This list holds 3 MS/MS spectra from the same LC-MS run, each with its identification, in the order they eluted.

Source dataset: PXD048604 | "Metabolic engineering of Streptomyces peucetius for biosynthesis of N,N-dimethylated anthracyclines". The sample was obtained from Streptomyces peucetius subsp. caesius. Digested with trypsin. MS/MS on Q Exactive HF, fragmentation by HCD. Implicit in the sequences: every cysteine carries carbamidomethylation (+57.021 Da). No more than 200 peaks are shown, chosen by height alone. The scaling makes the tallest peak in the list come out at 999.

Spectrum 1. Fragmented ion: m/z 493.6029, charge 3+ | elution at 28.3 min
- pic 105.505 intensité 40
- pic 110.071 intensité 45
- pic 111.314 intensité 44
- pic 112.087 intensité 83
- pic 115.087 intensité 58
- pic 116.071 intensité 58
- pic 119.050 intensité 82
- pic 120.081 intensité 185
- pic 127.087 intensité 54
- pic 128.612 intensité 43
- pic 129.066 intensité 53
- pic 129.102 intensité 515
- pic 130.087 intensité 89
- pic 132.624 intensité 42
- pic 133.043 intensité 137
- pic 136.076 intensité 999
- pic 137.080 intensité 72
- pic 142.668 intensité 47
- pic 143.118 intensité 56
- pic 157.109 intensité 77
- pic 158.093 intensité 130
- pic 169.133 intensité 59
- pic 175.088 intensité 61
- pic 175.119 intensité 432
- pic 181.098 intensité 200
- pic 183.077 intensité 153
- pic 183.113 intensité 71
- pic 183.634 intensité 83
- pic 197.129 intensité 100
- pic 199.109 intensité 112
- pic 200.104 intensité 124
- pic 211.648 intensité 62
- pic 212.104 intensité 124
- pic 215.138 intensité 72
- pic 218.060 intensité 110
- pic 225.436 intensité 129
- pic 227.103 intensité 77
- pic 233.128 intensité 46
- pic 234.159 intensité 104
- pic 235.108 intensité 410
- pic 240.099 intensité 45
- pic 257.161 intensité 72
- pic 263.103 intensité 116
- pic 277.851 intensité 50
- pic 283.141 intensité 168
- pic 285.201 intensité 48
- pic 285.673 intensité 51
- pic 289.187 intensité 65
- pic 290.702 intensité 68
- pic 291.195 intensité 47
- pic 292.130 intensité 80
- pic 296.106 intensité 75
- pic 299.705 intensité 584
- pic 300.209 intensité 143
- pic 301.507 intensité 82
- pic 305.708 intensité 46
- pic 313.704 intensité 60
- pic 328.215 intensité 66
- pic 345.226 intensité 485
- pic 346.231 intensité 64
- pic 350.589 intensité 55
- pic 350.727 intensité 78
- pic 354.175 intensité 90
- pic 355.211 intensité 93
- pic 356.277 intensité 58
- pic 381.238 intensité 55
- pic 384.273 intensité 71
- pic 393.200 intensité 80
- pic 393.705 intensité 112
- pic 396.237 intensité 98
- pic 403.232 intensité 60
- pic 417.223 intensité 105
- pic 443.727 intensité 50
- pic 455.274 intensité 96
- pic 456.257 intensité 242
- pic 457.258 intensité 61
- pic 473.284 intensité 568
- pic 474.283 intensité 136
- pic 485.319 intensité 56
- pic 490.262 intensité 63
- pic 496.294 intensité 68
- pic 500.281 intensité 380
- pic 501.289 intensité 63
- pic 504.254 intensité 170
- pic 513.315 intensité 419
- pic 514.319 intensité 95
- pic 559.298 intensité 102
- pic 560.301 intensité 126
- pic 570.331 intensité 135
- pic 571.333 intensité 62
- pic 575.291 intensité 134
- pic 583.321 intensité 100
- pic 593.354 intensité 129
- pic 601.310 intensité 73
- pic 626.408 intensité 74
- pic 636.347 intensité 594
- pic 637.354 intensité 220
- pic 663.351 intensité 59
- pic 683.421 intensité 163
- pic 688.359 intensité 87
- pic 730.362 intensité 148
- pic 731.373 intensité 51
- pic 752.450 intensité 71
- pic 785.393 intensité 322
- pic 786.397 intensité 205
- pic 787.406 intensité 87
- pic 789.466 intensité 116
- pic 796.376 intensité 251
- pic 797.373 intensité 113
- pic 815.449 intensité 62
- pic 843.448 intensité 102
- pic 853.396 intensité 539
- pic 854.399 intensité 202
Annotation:
ion	m/z
y1 +R	175.119
y3 +GL	345.226
y4 +Q	473.284
y5 +Y	636.347
y6 +C	796.376
y7 +G	853.396
b2 +RK	285.201
b3 +V	384.273
b4 +E	513.315
b4++	257.161
b5 +I	626.408
b5++	313.704
b6 +G	683.421
b7 +C	843.448
y1-H2O	157.109
y1-NH3	158.093
y4-H2O	455.274
y4-NH3	456.257
b3-H2O++	183.634
b4-NH3	496.294
a3	356.277
a4	485.319
imm(R-NH3)	112.087
imm(C(cam))	133.043
imm(Y)	136.076
imm(Y) iso1	137.080
y3 iso1	346.231
y4-NH3 iso1	457.258
y4 iso1	474.283
b4 iso1	514.319
y5 iso1	637.354
y6 iso1	797.373
y7 iso1	854.399
What it could be:
* RKVEIGCYQGLR (secure, 99%)
PTMs: only the fixed ones; Calculated mass: 1477.7824 Da; Matched intensity: 44%; Protein match: Small ribosomal subunit protein uS13 (rpsM, A0ABY6IA36); Organism: Streptomyces peucetius

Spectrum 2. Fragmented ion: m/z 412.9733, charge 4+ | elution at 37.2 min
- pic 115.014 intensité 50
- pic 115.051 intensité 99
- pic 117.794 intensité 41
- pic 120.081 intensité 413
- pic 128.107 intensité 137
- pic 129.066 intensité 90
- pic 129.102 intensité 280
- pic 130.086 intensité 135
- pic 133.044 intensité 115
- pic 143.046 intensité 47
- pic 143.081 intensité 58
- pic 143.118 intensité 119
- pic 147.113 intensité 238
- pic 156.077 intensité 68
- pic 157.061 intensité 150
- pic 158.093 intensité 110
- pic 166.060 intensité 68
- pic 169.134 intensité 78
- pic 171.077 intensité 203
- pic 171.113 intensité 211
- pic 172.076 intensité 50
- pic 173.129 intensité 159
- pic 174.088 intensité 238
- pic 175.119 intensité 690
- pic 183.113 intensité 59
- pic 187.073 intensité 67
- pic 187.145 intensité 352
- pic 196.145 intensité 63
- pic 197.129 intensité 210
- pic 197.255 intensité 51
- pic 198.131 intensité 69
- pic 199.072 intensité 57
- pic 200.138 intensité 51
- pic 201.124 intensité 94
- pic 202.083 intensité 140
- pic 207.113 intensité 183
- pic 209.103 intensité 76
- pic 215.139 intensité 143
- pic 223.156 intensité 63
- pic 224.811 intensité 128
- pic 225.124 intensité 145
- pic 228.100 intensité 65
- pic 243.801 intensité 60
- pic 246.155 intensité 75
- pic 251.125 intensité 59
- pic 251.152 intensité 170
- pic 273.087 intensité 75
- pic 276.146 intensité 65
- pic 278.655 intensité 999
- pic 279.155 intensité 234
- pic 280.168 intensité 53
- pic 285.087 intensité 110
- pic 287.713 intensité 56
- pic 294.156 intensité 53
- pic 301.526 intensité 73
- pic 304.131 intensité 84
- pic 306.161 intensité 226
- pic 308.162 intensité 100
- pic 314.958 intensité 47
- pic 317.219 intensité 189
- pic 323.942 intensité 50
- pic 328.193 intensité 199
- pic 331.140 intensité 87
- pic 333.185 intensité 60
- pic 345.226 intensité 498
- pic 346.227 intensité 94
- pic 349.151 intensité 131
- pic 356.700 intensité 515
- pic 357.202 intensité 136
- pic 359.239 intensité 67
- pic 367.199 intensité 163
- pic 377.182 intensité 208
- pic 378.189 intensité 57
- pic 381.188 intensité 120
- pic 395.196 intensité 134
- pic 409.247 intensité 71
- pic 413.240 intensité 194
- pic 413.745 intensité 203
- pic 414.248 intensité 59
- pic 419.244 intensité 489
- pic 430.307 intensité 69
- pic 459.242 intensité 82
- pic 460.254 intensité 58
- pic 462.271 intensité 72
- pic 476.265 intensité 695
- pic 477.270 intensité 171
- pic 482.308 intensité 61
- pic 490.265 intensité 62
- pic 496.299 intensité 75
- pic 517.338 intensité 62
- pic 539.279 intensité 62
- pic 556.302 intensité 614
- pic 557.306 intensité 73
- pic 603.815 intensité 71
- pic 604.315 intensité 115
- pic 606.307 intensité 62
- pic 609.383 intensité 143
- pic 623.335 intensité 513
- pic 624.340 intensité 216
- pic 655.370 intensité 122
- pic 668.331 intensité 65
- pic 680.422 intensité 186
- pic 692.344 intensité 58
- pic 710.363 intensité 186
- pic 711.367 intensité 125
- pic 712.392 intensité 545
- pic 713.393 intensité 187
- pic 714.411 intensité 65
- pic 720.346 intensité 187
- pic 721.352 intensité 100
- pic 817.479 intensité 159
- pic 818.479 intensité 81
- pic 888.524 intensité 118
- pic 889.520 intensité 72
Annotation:
ion	m/z
y1 +R	175.119
y2 +A	246.155
y3 +L	359.239
y4 +H	496.299
y5 +L	609.383
y6 +A	680.422
y7 +H	817.479
y7++	409.247
y8 +A	888.524
y11++ +SAC	603.815
y12++ +E	668.331
b2 +VT	201.124
y1-NH3	158.093
b2-H2O	183.113
a2	173.129
imm(C(cam))	133.044
y7 iso1	818.479
y8 iso1	889.520
What it could be:
* VTLESACAHALHLAR (probable, 90%)
PTMs: only the fixed ones; Calculated mass: 1647.8515 Da; Matched intensity: 14%

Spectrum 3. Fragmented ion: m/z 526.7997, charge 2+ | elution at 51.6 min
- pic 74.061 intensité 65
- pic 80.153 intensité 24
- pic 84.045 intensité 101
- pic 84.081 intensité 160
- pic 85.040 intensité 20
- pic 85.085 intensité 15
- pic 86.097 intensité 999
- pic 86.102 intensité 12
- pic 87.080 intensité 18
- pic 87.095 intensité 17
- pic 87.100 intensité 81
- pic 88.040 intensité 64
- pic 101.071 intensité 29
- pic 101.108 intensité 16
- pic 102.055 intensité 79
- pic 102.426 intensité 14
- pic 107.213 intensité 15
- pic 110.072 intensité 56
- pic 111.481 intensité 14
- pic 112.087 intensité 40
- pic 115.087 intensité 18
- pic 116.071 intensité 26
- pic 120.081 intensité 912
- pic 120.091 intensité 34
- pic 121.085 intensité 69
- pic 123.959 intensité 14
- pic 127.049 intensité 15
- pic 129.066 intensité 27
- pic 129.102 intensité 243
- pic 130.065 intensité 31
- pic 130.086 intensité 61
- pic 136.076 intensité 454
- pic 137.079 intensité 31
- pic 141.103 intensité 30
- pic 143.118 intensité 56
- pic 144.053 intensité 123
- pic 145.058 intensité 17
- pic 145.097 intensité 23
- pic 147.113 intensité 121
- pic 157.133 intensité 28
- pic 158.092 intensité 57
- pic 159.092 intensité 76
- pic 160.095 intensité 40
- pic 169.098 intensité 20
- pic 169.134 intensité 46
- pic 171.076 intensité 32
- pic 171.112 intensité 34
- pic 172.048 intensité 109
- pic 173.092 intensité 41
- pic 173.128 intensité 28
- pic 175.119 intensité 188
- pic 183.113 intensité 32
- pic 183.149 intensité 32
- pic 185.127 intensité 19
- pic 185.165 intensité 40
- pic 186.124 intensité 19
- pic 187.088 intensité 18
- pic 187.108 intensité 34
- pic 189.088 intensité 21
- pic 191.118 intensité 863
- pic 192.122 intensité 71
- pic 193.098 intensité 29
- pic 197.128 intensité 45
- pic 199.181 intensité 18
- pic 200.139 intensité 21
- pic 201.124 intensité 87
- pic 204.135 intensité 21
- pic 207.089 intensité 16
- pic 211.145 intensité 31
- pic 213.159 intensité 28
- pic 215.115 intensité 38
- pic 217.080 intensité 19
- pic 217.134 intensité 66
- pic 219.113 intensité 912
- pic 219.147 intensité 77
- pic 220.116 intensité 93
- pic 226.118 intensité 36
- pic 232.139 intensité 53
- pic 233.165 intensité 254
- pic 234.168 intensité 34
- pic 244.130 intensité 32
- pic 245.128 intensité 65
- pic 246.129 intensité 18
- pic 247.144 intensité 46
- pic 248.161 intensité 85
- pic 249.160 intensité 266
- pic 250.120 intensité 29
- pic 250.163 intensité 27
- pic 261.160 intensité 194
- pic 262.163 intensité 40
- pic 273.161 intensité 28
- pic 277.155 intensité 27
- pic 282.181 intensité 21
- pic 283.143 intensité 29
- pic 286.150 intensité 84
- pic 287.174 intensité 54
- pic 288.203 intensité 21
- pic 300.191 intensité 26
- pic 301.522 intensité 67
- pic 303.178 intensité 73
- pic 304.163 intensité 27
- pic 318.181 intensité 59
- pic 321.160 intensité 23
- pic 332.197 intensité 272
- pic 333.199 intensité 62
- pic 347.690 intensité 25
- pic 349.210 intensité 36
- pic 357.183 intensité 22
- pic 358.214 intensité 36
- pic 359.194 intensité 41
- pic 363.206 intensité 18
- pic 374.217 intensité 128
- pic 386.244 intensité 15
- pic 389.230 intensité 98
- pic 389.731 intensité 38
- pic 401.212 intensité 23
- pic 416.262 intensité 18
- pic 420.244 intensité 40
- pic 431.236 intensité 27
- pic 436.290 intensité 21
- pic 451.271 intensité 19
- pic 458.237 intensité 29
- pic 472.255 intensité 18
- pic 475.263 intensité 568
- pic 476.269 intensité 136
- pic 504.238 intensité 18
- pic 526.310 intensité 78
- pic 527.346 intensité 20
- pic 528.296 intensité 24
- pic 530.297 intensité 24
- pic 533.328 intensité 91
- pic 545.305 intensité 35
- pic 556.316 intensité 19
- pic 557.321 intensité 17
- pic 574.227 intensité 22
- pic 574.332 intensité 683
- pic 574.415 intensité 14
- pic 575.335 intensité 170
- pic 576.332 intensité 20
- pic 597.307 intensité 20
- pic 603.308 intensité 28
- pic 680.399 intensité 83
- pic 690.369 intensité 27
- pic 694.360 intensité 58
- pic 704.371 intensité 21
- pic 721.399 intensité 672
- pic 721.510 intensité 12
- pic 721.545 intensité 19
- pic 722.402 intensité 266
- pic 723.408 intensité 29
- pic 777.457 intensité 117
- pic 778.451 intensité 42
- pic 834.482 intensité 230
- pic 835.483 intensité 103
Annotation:
ion	m/z
y1 +R	175.119
y2 +G	232.139
y3 +A	303.178
y4 +A	374.217
y5 +T	475.263
y6 +V	574.332
y7 +F	721.399
y8 +L	834.482
b2 +AF	219.113
b3 +L	332.197
y1-NH3	158.092
y2-NH3	215.115
y3-NH3	286.150
y5-NH3	458.237
y6-H2O	556.316
y7-NH3	704.371
a2	191.118
internal AG-CO	101.071
internal AG	129.066
internal TA-CO	145.097
internal TA	173.092
internal VT-CO	173.128
internal VT-H2O	183.113
internal VT	201.124
internal FV-CO	219.147
internal TAA-H2O	226.118
internal FL-CO	233.165
internal TAA	244.130
internal FV	247.144
internal FL	261.160
imm(T)	74.061
imm(L/I)	86.097
imm(R-NH3)	112.087
imm(F)	120.081
imm(F) iso1	121.085
a2 iso1	192.122
b2 iso1	220.116
internal FL-CO iso1	234.168
internal FL iso1	262.163
b3 iso1	333.199
y5 iso1	476.269
y6 iso1	575.335
y7 iso1	722.402
y7 iso2	723.408
y8 iso1	835.483
What it could be:
* AFLFVTAAGR (secure, 99%)
PTMs: none; Calculated mass: 1051.5815 Da; Matched intensity: 64%; Protein match: Roadblock/LC7 domain-containing protein (OGH68_34535, A0ABY6IGD3); Organism: Streptomyces peucetius